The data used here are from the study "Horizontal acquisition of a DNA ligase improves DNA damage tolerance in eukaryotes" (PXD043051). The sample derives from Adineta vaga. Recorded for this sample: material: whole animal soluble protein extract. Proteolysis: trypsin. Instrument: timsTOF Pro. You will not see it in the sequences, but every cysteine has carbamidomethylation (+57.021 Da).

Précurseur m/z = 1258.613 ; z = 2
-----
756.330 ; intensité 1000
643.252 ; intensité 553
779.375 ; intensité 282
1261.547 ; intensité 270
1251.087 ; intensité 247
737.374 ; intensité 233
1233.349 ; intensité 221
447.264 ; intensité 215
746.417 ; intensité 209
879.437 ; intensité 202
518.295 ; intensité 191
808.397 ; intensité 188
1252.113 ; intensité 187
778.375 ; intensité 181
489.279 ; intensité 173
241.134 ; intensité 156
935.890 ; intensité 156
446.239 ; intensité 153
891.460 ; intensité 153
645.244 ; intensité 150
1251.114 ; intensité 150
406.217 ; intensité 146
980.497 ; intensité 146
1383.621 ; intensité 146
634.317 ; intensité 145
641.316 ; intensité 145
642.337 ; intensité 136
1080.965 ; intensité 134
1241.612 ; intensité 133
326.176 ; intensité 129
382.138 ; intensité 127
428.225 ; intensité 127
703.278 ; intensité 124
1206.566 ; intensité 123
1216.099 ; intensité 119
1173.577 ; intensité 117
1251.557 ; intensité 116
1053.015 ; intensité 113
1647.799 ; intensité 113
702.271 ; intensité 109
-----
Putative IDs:
  FNDEHIPDSPFNVLIGSPFGDAK (prob. 60%)
Neutral mass: 2515.211 Da
Peaks accounted for: y6 at 634.317, y8 at 778.375, y9 at 891.460, b5 at 643.252, b6 at 756.330, internal DEH at 382.138